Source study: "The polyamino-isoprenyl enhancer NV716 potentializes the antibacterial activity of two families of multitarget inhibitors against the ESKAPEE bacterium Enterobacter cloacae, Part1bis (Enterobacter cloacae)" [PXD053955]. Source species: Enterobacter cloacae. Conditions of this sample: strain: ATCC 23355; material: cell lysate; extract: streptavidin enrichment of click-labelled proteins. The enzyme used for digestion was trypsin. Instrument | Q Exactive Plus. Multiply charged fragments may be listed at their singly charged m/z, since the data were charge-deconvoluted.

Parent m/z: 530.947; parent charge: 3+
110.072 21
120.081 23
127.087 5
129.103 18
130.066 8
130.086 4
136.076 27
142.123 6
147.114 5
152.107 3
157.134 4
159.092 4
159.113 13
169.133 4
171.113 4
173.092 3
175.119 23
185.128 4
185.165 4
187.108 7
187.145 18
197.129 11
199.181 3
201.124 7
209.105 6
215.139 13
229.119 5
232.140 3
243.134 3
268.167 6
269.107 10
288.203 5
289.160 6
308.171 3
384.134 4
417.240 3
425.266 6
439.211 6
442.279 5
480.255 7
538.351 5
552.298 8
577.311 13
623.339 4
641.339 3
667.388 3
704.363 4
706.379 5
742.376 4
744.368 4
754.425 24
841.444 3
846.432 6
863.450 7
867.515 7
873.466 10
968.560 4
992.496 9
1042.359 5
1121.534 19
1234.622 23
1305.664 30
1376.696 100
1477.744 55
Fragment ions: 175.119 y1 +R, 863.450 y7, 992.496 y8 +E, 1121.534 y9 +E, 1234.622 y10 +L, 1305.664 y11 +A, 1376.696 y12 +A, 1477.744 y13 +T, 215.139 b2 +LT, 846.432 y7-NH3, 197.129 b2-H2O, 268.167 b3-H2O, 187.145 a2, 157.134 internal-AL-CO, 173.092 internal-TA, 185.128 internal-AL, 243.134 internal-LE, 120.081 F immonium
Leading candidate: LTAALEEAANEFRR (very strong, 99%)
PTMs: none | Elemental formula: C68H111N21O23 | Share of listed intensity explained: 53% | Bonds covered: 8 of 13 | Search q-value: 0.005 | Stretches of unproven order: A8-R13